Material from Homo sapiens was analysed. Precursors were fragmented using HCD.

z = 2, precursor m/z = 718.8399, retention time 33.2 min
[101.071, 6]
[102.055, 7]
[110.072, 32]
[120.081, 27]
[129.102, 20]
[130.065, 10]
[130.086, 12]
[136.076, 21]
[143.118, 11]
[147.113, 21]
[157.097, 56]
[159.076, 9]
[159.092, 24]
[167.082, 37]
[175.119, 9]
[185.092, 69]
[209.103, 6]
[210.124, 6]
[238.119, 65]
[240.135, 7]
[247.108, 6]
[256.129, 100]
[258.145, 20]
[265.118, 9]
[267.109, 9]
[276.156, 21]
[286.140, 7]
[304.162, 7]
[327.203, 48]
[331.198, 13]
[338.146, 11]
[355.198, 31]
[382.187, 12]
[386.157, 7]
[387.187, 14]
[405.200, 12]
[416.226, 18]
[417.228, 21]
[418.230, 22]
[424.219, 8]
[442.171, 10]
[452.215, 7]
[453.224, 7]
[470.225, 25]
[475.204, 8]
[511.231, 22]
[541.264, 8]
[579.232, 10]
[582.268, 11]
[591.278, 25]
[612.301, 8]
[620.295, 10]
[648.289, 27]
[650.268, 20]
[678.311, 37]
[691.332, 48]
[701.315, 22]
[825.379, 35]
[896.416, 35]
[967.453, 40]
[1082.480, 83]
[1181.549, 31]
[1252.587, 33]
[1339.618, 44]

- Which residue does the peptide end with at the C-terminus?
  Lysine (K).

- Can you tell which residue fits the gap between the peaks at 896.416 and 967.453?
  For a gap of 71.037, the match is alanine (A), with residue mass 71.037.

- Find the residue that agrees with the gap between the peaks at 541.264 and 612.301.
  The gap comes to 71.037. The residue that fits is alanine (A), residue mass 71.037.

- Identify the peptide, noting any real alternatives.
  PSAVDAAFSWEEK [very high, 99%]

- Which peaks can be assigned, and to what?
    256.13 b3
  1082.48 y9
  185.09 b2
  238.12 b3-H2O
  157.10 a2
  327.20 a4
  1339.62 y12
  967.45 y8
  167.08 b2-H2O
  678.31 y5
  896.42 y7
  825.38 y6
  1252.59 y11
  1181.55 y10
  355.20 b4
  120.08 imm F
  470.23 b5
  591.28 y4
  159.09 imm W
  276.16 y2
  147.11 y1
  258.15 y2-H2O
  129.10 y1-H2O
  387.19 y3-H2O
  130.09 y1-NH3
  405.20 y3
  582.27 y10-H2O^2
  159.08 int SA
  612.30 b7
  541.26 b6
  286.14 int AVD
  452.22 b5-H2O
  102.06 imm E

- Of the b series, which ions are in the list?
  b2, b3, b4, b5, b6 and b7.

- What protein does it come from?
  Hemopexin (HPX, P02790), residues 305 to 317.